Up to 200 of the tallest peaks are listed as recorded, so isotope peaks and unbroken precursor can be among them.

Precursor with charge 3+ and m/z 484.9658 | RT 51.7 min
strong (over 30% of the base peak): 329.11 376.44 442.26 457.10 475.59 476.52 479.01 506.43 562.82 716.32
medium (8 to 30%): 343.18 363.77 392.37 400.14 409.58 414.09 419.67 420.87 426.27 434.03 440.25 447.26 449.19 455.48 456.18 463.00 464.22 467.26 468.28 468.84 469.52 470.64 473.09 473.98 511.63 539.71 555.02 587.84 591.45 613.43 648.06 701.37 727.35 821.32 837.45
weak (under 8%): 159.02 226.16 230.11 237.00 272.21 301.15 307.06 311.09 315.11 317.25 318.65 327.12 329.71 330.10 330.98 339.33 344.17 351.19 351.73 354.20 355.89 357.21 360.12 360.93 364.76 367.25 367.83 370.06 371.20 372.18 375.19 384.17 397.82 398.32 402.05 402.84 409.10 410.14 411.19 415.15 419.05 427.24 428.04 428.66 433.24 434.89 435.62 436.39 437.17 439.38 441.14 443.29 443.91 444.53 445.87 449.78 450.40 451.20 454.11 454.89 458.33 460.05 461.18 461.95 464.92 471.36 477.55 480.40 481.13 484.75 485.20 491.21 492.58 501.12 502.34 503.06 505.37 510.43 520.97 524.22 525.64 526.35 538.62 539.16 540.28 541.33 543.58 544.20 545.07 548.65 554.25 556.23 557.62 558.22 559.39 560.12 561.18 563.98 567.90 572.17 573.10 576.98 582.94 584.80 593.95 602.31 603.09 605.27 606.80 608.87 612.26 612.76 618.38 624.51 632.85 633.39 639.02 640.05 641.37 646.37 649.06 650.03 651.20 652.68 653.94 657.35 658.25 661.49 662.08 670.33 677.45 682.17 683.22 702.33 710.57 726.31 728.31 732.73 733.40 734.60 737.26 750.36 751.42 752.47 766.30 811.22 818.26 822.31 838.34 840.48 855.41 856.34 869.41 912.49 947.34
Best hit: (tmt)-VVGQLGQ(deam)VLGPR (0.98)
Elemental formula: C62[13C]4H114N17[15N]O18; Mass error: +6.4 ppm; Bonds covered: 7 of 11; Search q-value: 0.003; Protein match: Large ribosomal subunit protein uL1 (rplA, P0A7L2); Location: 123-134; Species: Escherichia coli; Residues the ladder does not order: V1-Q4, P11-R12
What each peak is: 562.82 = y11++ or b9++, 329.11 = y3, 506.43 = b8++, 442.26 = y4, 479.01 = p-H2O+++, 457.10 = b7++, 467.26 = b3-H2O, 613.43 = b4, 727.35 = y7, 392.37 = b6++, 591.45 = b10++, 468.28 = b3-H2O iso1, 670.33 = y6, 443.29 = y4 iso1, 840.48 = y8, 912.49 = b7, 728.31 = y7 iso1

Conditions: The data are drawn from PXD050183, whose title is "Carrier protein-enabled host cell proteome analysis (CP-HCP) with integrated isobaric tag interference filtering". The sample originates from Escherichia coli. Sample conditions: strain: DH5-alpha; material: cell lysate digest; medium: LB broth. Proteolysis was carried out with trypsin. Mass spectrometer: Orbitrap Fusion. Fragmentation method: CID. Low-resolution MS/MS; allow 0.5 m/z on fragment masses.